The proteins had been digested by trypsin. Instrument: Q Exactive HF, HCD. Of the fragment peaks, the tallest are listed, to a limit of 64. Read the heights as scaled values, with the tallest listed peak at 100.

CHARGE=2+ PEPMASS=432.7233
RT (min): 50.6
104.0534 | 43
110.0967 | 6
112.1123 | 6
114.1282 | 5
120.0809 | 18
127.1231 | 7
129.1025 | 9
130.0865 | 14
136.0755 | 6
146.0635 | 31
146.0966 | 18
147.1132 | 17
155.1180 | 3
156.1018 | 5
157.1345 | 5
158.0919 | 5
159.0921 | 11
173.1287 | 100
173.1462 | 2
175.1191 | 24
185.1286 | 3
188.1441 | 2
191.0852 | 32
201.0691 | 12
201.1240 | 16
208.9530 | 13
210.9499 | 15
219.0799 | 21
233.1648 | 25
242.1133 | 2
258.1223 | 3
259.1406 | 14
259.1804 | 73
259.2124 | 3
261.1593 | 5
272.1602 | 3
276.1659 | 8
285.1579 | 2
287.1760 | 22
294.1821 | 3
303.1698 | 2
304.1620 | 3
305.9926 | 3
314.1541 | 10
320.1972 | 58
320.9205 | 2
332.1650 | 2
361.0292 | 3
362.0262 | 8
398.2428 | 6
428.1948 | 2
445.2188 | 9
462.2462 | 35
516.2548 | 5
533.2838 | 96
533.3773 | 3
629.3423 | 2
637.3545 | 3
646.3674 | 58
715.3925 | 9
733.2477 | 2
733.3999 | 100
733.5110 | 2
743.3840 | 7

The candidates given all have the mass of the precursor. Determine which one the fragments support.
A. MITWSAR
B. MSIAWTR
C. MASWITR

Select B (MSIAWTR).

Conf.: 99%
Fragment ions: 175.1191 -> y1; 276.1659 -> y2; 462.2462 -> y3; 533.2838 -> y4; 646.3674 -> y5; 733.3999 -> y6; 219.0799 -> b2; 332.1650 -> b3; 158.0919 -> y1-NH3; 259.1406 -> y2-NH3; 445.2188 -> y3-NH3; 516.2548 -> y4-NH3; 629.3423 -> y5-NH3; 715.3925 -> y6-H2O; 201.0691 -> b2-H2O; 314.1541 -> b3-H2O; 191.0852 -> a2; 157.1345 -> IA-CO internal; 173.1287 -> SI-CO internal; 185.1286 -> IA internal; 201.1240 -> SI internal; 258.1223 -> AW internal; 272.1602 -> SIA internal; 104.0534 -> Imm-M; 159.0921 -> Imm-W